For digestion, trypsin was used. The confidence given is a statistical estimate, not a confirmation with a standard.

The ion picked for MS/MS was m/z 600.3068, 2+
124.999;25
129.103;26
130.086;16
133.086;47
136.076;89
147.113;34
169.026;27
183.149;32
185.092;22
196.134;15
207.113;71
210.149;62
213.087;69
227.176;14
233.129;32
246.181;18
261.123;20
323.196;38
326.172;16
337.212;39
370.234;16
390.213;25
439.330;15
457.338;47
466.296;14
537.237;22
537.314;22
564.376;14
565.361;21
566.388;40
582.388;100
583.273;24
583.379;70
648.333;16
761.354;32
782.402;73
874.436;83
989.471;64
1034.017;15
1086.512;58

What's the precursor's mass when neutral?
From (m/z − 1.00728) × 2 we get 1198.599 Da.

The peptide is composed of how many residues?
10 residues in total.

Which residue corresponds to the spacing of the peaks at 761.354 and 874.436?
Between the peaks lies a gap of 113.082, matching leucine or isoleucine (L/I), for which the residue mass is 113.084.

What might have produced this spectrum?
LPDLNEQGWK - confident

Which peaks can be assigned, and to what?
874.436,y7
989.471,y8
1086.512,y9
147.113,y1
761.354,y6
183.149,a2
129.103,y1-H2O
390.213,y3
326.172,b3
130.086,y1-NH3

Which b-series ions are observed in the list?
b3.

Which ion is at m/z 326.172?
The ion b3 accounts for m/z 326.172: the first 3 residues (LPD), charge 1+.

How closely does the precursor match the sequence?
Using the theoretical m/z of 600.3064, one obtains an error of +0.7 ppm.